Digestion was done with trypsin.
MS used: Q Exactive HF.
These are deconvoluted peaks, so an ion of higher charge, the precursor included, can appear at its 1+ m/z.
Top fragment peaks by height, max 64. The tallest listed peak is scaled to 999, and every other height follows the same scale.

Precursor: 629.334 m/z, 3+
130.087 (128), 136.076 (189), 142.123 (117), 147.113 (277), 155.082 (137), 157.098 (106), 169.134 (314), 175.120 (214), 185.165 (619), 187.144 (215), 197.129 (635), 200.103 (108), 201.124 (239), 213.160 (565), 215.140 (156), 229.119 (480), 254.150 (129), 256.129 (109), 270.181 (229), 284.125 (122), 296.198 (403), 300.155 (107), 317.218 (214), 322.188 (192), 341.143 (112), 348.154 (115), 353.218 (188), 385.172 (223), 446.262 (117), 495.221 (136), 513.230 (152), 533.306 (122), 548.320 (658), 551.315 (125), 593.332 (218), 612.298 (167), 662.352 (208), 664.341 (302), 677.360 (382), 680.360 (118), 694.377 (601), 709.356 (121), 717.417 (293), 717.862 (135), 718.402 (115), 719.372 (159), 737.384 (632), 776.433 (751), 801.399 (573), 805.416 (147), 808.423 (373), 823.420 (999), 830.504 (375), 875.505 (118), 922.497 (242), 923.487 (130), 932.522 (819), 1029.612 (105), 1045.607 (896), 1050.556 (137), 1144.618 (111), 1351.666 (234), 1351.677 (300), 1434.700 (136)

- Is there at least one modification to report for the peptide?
  No, none.

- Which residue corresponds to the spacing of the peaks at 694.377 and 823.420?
  It works out to 129.043, which fits glutamate (E) (residue mass 129.043).

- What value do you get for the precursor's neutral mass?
  1884.980 Da, where the mass equals 3 times (m/z − 1.00728).

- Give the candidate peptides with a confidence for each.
  GVPVVPGTEGAVETFEAVK
ID confidence: firm

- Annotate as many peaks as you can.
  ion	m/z
y1	147.113
y3	317.218
y4	446.262
y5	593.332
y6	694.377
y7	823.420
y8	922.497
y10	1050.556
y14	1434.700
y14++	717.862
b2	157.098
b3	254.150
b4	353.218
y1-NH3	130.087
y6-NH3	677.360
y7-H2O	805.416
y14-NH3++	709.356
y16-NH3++	808.423
PGT internal	256.129
VPV internal	296.198
AVE internal	300.155
FEA internal	348.154
PGTE internal	385.172
PGTEGA internal	513.230

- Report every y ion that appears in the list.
  y1, y3, y4, y5, y6, y7, y8, y10 and y14.